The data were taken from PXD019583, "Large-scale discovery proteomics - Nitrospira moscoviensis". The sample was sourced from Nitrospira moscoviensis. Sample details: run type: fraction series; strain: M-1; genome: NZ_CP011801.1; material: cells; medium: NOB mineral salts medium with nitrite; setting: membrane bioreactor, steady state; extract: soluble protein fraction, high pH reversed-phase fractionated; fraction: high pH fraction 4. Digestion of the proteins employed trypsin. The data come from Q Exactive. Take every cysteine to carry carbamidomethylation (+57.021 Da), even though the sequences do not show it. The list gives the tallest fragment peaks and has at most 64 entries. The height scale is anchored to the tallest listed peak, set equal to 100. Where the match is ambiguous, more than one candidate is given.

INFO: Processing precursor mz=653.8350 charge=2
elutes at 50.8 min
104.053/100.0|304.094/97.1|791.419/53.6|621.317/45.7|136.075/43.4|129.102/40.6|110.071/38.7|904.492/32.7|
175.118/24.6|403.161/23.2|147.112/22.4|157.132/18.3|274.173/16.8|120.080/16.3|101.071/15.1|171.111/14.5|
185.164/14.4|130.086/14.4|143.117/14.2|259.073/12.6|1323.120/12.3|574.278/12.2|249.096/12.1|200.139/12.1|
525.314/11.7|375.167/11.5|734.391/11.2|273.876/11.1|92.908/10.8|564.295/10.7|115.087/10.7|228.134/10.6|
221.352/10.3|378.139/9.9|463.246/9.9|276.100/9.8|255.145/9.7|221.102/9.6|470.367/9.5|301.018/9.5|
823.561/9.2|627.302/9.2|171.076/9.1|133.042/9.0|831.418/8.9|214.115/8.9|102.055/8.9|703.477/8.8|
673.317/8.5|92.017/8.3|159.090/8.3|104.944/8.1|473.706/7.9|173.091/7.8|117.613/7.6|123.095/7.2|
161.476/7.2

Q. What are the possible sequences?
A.
  DGMVIGLGTGSTAK (confidence 0.99)

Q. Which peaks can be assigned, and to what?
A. immonium M = 104.053, y1-H2O = 129.102, y1-NH3 = 130.086, y1 = 147.112, y2-H2O = 200.139, GLG internal = 228.134, a3 = 276.100, b3 = 304.094, a4 = 375.167, b4 = 403.161, y5 = 463.246, y6 = 564.295, y7 = 621.317, y8 = 734.391, y9 = 791.419, y10 = 904.492

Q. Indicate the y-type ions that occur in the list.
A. y1, y5, y6, y7, y8, y9 and y10.